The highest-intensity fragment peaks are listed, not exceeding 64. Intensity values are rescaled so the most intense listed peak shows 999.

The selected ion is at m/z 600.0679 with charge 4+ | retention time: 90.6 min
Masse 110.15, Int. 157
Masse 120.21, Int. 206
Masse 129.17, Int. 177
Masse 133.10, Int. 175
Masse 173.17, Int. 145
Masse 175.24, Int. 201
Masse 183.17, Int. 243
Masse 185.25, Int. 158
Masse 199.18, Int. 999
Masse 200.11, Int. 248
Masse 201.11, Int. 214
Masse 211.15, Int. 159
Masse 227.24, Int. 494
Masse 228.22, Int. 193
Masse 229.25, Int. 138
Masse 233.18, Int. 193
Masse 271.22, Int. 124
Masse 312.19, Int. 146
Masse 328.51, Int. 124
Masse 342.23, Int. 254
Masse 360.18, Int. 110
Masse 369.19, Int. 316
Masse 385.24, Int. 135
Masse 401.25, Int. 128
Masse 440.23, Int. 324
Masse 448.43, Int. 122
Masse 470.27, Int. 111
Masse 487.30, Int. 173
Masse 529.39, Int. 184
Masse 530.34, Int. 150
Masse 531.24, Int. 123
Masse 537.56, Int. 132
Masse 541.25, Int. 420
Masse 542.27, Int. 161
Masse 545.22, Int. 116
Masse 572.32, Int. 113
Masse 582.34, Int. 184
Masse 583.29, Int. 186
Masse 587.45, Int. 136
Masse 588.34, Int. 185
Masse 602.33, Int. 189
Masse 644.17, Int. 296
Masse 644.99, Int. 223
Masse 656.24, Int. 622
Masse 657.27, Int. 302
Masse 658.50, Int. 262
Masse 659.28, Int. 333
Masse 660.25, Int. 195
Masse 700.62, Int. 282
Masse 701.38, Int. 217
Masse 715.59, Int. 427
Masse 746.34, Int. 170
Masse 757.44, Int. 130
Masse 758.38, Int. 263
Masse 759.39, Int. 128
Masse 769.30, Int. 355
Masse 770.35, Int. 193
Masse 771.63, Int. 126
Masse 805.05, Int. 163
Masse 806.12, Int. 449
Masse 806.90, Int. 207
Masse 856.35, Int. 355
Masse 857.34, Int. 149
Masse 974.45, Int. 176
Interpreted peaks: none made
Peptide: no reliable match
Observed mass: 2396.242 Da

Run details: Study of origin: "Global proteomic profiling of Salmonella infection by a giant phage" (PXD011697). Species sampled: Salmonella phage SPN3US. Experimental condition: material: cells; medium: M9CA medium with glucose. The enzyme used for digestion was trypsin. Data were collected on Orbitrap Fusion Lumos. Fragment m/z values are accurate only to about 0.5.